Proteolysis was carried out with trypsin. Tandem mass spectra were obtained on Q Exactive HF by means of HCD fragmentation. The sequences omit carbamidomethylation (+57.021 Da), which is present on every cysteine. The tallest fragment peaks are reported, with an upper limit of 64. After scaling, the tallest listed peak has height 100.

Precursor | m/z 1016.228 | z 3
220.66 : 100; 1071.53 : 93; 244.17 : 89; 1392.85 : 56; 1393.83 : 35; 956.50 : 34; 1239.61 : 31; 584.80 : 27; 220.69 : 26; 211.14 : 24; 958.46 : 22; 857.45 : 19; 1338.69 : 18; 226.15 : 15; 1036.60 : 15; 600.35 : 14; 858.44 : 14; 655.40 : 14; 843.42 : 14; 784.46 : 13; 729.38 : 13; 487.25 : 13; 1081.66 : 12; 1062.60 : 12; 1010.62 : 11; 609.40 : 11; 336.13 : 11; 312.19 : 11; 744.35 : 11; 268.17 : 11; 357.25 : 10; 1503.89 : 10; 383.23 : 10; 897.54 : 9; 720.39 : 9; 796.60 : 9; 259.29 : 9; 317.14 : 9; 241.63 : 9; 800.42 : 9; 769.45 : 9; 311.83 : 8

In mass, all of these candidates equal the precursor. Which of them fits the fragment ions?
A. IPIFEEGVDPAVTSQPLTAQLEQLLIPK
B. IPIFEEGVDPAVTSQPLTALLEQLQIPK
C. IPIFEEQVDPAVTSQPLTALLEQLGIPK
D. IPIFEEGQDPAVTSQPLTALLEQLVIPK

Candidate C, IPIFEEQVDPAVTSQPLTALLEQLGIPK. The number of matched b and y ions is 6 for A, 6 for B, 15 for C and 5 for D.

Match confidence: 0.98
Fragment ions:
mz,ion
211.14,b2
226.15,y2-18
244.17,y2
268.17,internal PAV
312.19,internal PLT
317.14,internal TSQ
357.25,y3
383.23,internal PLTA
600.35,b5
609.40,internal PLTALL
729.38,b6
784.46,y7
857.45,b7
897.54,y8
956.50,b8
1010.62,y9
1071.53,b9
1081.66,y10
1239.61,b11
1338.69,b12
1392.85,y13
1503.89,y14-17